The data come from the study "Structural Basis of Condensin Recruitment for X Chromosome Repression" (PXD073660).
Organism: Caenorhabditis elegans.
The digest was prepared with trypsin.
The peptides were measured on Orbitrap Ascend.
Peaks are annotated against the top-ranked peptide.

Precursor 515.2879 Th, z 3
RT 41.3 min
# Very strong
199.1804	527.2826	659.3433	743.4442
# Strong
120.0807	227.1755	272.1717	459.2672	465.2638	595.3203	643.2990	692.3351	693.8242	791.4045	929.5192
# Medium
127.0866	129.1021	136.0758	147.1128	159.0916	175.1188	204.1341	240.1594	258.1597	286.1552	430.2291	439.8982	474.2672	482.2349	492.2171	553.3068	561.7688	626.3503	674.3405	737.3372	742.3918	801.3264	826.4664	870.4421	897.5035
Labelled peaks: 147.1128 (y1 +K), 204.1341 (y2 +G), 430.2291 (y4 +PE), 527.2826 (y5 +P), 626.3503 (y6 +V), 826.4664 (y8 +SL), 897.5035 (y9 +A), 553.3068 (y11²⁺ +AH), 659.3433 (y13²⁺ +PD), 439.8982 (y13³⁺), 227.1755 (b2 +LL), 129.1021 (y1-H2O), 199.1804 (a2), 492.2171 (internal PDAHA)
Putative peptide: LLPDAHASLVPPEGK
Assignment confidence: 99%
Modifications: none
Formula: C70H114N18O21
Calculated mass: 1542.8406 Da
Bonds covered: 9 of 14
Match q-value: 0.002
Source protein: Mitotic chromosome and X-chromosome-associated protein mix-1 (mix-1, Q09591)
Location: 1063-1077
Species: Caenorhabditis elegans
Specificity: one end was not made by the enzyme